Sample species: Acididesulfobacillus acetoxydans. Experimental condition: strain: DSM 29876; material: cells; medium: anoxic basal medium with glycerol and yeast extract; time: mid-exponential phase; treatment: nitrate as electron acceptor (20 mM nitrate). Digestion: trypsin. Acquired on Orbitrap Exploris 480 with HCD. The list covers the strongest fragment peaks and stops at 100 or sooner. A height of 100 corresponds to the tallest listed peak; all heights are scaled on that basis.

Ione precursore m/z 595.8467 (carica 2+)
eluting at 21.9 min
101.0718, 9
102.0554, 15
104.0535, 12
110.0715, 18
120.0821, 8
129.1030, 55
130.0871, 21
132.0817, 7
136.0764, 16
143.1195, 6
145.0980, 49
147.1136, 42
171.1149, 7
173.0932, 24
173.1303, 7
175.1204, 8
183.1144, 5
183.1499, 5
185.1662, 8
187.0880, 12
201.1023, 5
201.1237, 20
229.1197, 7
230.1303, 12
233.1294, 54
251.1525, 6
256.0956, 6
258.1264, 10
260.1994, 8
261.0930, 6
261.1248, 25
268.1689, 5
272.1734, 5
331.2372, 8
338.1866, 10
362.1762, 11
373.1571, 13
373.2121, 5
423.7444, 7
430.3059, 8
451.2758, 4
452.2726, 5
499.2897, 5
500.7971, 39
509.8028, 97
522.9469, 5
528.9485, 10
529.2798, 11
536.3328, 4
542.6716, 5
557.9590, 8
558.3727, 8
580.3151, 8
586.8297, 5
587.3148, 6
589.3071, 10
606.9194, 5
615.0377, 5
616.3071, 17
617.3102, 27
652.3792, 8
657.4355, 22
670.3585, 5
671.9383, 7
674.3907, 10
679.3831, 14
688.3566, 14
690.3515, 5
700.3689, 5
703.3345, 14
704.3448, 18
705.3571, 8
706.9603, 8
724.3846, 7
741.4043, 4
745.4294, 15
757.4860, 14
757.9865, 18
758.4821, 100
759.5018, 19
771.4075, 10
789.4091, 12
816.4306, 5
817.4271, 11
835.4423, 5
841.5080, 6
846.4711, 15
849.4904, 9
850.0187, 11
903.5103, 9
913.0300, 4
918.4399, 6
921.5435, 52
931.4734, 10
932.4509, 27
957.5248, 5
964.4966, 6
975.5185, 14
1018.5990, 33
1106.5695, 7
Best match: TAPYTVQVAIK
Match confidence: 99%
Other contenders: n/a
Modified residues: none
Chemical formula: C55H91N13O16
Theoretical neutral mass: 1189.6707 Da
Share of listed intensity explained: 42%
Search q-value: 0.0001
Measured neutral mass: 1189.679 Da
Assigned peaks: 147.1136 y1+, 260.1994 y2+, 331.2372 y3+, 430.3059 y4+, 657.4355 y6+, 758.4821 y7+, 921.5435 y8+, 1018.5990 y9+, 509.8028 y9++, 173.0932 b2+, 129.1030 y1-H2O+, 130.0871 y1-NH3+, 452.2726 y8-H2O++, 500.7971 y9-H2O++, 145.0980 a2+, 362.1762 internal PYT, 101.0718 imm. Q, 136.0764 imm. Y